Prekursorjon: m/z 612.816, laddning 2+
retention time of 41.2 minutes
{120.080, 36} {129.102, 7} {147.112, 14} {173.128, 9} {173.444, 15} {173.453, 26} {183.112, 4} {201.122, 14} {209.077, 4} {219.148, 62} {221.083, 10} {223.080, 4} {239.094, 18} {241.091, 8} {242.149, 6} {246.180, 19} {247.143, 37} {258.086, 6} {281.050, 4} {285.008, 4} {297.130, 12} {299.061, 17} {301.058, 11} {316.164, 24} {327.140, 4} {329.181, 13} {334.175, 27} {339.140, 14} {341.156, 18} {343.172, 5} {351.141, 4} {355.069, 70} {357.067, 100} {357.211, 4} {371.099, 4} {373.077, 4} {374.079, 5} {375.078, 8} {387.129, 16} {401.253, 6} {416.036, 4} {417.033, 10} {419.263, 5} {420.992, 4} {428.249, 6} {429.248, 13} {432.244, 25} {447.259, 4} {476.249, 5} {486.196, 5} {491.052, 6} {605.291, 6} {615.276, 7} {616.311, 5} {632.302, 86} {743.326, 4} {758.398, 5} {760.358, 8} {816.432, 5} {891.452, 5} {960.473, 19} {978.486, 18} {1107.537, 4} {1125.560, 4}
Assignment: VFSLQW(+31.99)GEVK (prob. 90%)
Calculated monoisotopic mass: 1223.6186 Da
Share of listed intensity explained: 51%
Protein: Complement factor I (CFI, P05156)
Observed mass: 1223.617 Da
Residues the ladder does not order: Q5-W6, G7-E8
Explained peaks: imm. F (120.08), y1-H2O+ (129.10), y1+ (147.11), internal SL-CO (173.13), internal SL-H2O (183.11), internal SL (201.12), a2+ (219.15), internal LQ (242.15), y2+ (246.18), b2+ (247.14), b3-H2O+ (316.16), internal SLQ (329.18), b3+ (334.18), y3-H2O+ (357.21), a4+ (419.26), b4-H2O+ (429.25), y4+ (432.24), b4+ (447.26), internal FSLQ (476.25), y5-H2O+ (632.30), y6-H2O+ (760.36), y7+ (891.45), y8-H2O+ (960.47), y8+ (978.49), y9-H2O+ (1107.54), y9+ (1125.56)

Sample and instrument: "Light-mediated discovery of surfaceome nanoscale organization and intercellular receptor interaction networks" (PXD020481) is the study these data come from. The sample: organism: Homo sapiens; material: purified holo-transferrin coupled to thiorhodamine singlet oxygen generator; biocytin-hydrazide: none; method: nanoLC reversed phase C18, Orbitrap Fusion Lumos, data-dependent acquisition. Protease: trypsin. The fragments were produced by HCD.